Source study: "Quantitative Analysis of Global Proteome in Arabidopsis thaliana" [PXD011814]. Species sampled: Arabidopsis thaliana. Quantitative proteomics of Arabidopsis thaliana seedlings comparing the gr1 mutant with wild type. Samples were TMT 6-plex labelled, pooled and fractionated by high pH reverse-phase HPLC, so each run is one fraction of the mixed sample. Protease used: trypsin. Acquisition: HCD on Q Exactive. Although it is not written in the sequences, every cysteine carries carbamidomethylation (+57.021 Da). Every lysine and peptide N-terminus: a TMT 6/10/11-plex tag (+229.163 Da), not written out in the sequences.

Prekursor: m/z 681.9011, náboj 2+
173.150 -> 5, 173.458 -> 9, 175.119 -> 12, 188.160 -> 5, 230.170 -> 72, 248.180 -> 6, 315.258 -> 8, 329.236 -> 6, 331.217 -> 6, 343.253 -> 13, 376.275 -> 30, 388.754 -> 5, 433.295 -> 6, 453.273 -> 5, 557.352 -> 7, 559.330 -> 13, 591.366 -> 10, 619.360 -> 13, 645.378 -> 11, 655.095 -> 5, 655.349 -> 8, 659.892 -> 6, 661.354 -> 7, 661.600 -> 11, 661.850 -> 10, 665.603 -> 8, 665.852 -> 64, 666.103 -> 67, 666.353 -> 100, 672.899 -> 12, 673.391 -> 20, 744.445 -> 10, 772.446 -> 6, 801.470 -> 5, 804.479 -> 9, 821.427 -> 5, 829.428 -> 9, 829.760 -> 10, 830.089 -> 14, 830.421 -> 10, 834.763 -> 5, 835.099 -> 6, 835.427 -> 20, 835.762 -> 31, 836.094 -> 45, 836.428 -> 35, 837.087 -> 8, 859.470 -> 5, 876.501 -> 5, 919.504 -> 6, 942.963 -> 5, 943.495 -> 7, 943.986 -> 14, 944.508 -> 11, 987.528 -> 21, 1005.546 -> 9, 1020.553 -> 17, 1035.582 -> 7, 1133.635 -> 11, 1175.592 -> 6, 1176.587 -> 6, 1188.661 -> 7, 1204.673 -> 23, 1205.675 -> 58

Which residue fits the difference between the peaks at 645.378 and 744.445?
It works out to 99.067, which fits valine (V) (residue mass 99.068).

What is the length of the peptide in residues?
It has 10 residues.

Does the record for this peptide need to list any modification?
Modifications to report: none.

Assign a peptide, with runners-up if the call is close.
LGSGTVGADK
How sure: secure

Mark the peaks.
230.170 (tag ion), 376.275 (y1), 987.528 (b9), 673.391 (precursor-NH3++), 1020.553 (y9), 343.253 (b1), 619.360 (y4), 672.899 (precursor-H2O++), 645.378 (b5), 744.445 (b6), 315.258 (a1), 876.501 (y7), 801.470 (b7), 859.470 (y7-NH3)

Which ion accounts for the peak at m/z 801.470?
The m/z 801.470 peak is b7, meaning the first 7 residues (LGSGTVG), charge 1+.

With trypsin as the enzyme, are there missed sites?
No missed sites.

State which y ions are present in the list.
y1, y4, y7 and y9.